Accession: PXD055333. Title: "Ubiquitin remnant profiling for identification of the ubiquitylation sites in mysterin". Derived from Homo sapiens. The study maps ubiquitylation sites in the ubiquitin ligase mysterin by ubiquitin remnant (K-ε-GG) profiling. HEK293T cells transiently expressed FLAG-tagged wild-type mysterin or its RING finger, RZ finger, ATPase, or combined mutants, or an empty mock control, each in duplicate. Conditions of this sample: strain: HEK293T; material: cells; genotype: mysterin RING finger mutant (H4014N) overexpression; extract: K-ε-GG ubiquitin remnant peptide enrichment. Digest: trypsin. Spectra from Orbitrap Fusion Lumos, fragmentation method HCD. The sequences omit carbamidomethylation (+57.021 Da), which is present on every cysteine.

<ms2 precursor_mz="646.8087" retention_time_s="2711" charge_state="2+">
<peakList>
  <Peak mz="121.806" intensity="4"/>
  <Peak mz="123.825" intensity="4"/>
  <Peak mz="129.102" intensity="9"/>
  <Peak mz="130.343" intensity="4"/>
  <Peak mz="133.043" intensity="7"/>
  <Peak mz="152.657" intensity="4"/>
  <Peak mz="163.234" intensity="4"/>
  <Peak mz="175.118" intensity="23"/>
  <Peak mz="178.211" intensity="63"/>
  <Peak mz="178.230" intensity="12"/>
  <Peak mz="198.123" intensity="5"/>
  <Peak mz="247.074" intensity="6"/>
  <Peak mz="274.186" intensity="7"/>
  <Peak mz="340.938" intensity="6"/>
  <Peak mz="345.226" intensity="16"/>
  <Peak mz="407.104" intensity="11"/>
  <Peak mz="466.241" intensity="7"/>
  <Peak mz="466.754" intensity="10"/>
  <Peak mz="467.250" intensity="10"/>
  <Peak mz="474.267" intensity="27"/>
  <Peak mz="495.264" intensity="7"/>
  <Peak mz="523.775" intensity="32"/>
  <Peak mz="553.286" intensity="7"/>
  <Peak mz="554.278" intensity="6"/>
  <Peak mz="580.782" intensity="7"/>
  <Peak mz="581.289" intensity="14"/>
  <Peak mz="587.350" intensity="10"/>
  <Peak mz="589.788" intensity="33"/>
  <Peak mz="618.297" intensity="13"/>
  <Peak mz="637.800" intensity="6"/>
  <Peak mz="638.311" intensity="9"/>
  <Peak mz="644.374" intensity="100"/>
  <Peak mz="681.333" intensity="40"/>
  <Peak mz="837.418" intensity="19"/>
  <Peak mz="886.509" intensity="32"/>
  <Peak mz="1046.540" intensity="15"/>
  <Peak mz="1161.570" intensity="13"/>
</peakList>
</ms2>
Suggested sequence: MDCK(gg)GLEAVR (prob. 0.99)
Elemental formula: C51H89N17O18S2
Monoisotopic mass: 1291.6013 Da
Error: +1.2 ppm
Protein's organism: Homo sapiens
Order not fixed by the main ion series: none
Annotation:
| m/z | ion |
|---|---|
| 175.118 | y1 |
| 274.186 | y2 |
| 345.226 | y3 |
| 474.267 | y4 |
| 587.350 | y5 |
| 644.374 | y6 |
| 886.509 | y7 |
| 1046.540 | y8 |
| 523.775 | y8^2 |
| 1161.570 | y9 |
| 581.289 | y9^2 |
| 247.074 | b2 |
| 407.104 | b3 |
| 637.800 | precursor-H2O^2 |
| 133.043 | imm C(cam) |